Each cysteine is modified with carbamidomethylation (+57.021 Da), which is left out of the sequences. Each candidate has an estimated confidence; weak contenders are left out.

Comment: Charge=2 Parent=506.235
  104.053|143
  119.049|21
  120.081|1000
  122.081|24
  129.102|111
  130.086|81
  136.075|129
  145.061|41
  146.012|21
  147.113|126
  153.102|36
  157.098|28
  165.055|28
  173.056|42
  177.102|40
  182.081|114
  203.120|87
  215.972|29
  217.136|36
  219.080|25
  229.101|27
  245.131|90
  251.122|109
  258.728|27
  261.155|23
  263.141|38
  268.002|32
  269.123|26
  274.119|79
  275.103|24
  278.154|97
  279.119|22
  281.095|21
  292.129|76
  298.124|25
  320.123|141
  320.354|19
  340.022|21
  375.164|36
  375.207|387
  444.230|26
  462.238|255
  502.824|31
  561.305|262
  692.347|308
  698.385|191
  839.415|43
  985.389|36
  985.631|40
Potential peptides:
1. N[+0.9840]GFMVSPMK, very strong
PTMs: deamidation on N1
Chemical formula: C44H70N10O13S2
Calculated monoisotopic mass: 1010.4565 Da
Intensity explained: 68%
Protein match: Dipeptidyl peptidase 9 (DPP9, Q86TI2)
Residues: 168-176
Residues whose order the peaks leave open: N1-G2
Annotated peaks:
  104.053|143 [imm M]
  119.049|21 [unassigned]
  120.081|1000 [imm F]
  122.081|24 [unassigned]
  129.102|111 [y1-H2O+]
  130.086|81 [y1-NH3+]
  136.075|129 [unassigned]
  145.061|41 [a2+]
  146.012|21 [unassigned]
  147.113|126 [y1+]
  153.102|36 [unassigned]
  157.098|28 [unassigned]
  165.055|28 [unassigned]
  173.056|42 [b2+]
  177.102|40 [unassigned]
  182.081|114 [unassigned]
  203.120|87 [unassigned]
  215.972|29 [unassigned]
  217.136|36 [unassigned]
  219.080|25 [unassigned]
  229.101|27 [int PM]
  245.131|90 [unassigned]
  251.122|109 [unassigned]
  258.728|27 [unassigned]
  261.155|23 [unassigned]
  263.141|38 [unassigned]
  268.002|32 [unassigned]
  269.123|26 [unassigned]
  274.119|79 [unassigned]
  275.103|24 [unassigned]
  278.154|97 [y2+]
  279.119|22 [unassigned]
  281.095|21 [unassigned]
  292.129|76 [a3+]
  298.124|25 [unassigned]
  320.123|141 [b3+]
  320.354|19 [unassigned]
  340.022|21 [unassigned]
  375.164|36 [unassigned]
  375.207|387 [y3+]
  444.230|26 [y4-H2O+]
  462.238|255 [y4+]
  502.824|31 [unassigned]
  561.305|262 [y5+]
  692.347|308 [y6+]
  698.385|191 [unassigned]
  839.415|43 [y7+]
  985.389|36 [unassigned]
  985.631|40 [unassigned]

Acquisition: Sampled organism(s): Homo sapiens. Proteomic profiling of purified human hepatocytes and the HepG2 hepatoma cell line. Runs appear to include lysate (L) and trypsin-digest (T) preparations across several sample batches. The sample: method: Q Exactive, LC-MS/MS. Proteolytic enzyme: trypsin. Fragmented using HCD.